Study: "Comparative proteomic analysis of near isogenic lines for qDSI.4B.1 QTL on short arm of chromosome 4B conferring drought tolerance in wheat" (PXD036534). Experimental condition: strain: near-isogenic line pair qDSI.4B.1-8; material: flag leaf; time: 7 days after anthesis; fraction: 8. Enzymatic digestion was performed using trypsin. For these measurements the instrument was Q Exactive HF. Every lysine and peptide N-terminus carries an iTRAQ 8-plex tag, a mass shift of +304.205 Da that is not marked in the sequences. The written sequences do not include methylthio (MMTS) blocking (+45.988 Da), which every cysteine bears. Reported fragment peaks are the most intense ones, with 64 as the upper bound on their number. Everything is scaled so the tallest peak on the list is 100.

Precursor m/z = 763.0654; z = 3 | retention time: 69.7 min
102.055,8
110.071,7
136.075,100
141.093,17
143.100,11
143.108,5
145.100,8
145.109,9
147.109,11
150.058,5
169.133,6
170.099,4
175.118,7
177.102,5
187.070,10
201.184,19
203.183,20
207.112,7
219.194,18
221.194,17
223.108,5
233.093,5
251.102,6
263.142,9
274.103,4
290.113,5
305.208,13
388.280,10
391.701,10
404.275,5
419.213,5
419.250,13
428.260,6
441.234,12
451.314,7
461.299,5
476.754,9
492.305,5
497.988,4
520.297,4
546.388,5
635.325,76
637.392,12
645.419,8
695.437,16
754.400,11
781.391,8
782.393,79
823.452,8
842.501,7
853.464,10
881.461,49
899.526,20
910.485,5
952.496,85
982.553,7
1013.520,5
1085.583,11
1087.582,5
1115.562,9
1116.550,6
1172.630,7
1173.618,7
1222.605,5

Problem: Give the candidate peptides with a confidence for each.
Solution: NTDFVAYSGEGFKLM
Conf.: near certain, 99%

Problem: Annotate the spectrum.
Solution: 102.055 -> imm. E, 136.075 -> imm. Y, 150.058 -> y1, 187.070 -> internal GE, 223.108 -> internal YS-CO, 251.102 -> internal YS, 263.142 -> y2, 274.103 -> internal SGE, 305.208 -> tag ion, 419.250 -> b1, 492.305 -> a2, 520.297 -> b2, 546.388 -> internal KL, 635.325 -> b3, 637.392 -> internal GFK, 695.437 -> y3, 754.400 -> a4, 782.393 -> b4, 842.501 -> y4, 853.464 -> a5, 881.461 -> b5, 899.526 -> y5, 952.496 -> b6, 1085.583 -> y7, 1115.562 -> b7, 1172.630 -> y8

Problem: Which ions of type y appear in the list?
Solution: y1, y2, y3, y4, y5, y7 and y8.